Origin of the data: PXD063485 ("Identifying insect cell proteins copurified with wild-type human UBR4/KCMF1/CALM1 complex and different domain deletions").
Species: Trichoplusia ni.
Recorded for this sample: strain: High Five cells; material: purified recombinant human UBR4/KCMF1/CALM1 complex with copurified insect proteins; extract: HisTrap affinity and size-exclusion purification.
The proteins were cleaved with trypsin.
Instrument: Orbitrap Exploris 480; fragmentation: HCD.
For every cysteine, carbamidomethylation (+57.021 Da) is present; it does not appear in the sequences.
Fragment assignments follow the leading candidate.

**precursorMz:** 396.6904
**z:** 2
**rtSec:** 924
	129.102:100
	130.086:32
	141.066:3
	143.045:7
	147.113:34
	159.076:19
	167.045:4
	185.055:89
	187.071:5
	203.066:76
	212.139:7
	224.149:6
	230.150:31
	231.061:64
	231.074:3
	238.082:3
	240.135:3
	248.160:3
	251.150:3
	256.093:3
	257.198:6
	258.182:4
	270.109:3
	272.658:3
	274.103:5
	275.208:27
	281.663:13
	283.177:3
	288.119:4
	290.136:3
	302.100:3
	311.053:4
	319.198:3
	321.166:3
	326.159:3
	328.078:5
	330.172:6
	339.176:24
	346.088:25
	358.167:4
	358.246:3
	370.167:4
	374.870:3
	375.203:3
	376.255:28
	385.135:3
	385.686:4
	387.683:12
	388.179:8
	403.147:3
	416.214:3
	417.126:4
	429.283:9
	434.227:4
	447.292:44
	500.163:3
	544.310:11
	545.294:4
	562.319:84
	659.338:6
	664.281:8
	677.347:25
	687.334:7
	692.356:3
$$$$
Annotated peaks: [(147.113, "y1"), (275.208, "y2"), (376.255, "y3"), (447.292, "y4"), (224.149, "y4(2+)"), (562.319, "y5"), (281.663, "y5(2+)"), (677.347, "y6"), (339.176, "y6(2+)"), (231.061, "b2"), (346.088, "b3"), (417.126, "b4"), (129.102, "y1-H2O"), (130.086, "y1-NH3"), (257.198, "y2-H2O"), (258.182, "y2-NH3"), (358.246, "y3-H2O"), (429.283, "y4-H2O"), (544.310, "y5-H2O"), (545.294, "y5-NH3"), (272.658, "y5-H2O(2+)"), (659.338, "y6-H2O"), (330.172, "y6-H2O(2+)"), (328.078, "b3-H2O"), (500.163, "b5-H2O"), (203.066, "a2"), (387.683, "parent-H2O(2+)"), (388.179, "parent-NH3(2+)"), (159.076, "internal DA-CO"), (187.071, "internal DA"), (212.139, "internal TK-H2O"), (230.150, "internal TK"), (270.109, "internal DAT-H2O"), (288.119, "internal DAT"), (302.100, "internal DDA"), (403.147, "internal DDAT"), (416.214, "internal DATK")]
Putative peptide: DDDATKK
Probability correct: 0.99
Mods: none; Chemical formula: C31H53N9O15; Calculated monoisotopic mass: 791.3661 Da; Matched intensity: 80%; Bonds covered: 6 of 6; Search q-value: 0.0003; Protein match: Uncharacterized protein LOC113496134 (LOC113496134, A0A7E5VRY9); Measured neutral mass: 791.366 Da; Termini: one end was not made by the enzyme